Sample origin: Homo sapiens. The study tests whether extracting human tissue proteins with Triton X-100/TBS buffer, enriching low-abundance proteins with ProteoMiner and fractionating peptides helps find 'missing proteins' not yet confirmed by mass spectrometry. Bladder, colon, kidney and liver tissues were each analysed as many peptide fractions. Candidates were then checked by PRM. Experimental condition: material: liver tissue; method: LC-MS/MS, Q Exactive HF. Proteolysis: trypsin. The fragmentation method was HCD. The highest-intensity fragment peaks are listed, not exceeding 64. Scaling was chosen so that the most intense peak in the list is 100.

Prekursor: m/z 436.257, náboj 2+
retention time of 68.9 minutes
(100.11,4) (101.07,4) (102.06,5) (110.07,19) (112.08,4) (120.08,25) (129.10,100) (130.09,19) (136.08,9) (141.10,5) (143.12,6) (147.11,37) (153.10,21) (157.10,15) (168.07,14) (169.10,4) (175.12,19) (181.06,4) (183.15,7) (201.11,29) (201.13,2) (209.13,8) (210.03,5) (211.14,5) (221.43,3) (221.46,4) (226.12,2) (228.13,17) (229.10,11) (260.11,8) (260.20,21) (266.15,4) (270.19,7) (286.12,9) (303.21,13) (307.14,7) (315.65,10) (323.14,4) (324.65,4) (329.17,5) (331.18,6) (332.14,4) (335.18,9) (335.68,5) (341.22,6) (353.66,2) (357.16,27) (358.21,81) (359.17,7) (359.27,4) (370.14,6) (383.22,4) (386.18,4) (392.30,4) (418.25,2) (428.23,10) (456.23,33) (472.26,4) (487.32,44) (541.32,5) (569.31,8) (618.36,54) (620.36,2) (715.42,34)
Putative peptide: (carb)-LPMGAVIK (near certain, 99%)
Modified residues: carbamylation on the N-terminus | Theoretical neutral mass: 870.4997 Da | Bonds covered: 6 of 7 | Neutral mass: 870.499 Da | Order taken from the database: G4-A5
Fragment assignments:
147.11  y1
260.20  y2
359.27  y3
487.32  y5
618.36  y6
715.42  y7
358.21  y7²⁺
157.10  b1
130.09  y1-NH3
129.10  a1
201.11  PM-CO internal
228.13  GAV internal
229.10  PM internal
260.11  MGA internal
286.12  PMG internal
341.22  GAVI internal
357.16  PMGA internal
359.17  MGAV internal
456.23  PMGAV internal
569.31  PMGAVI internal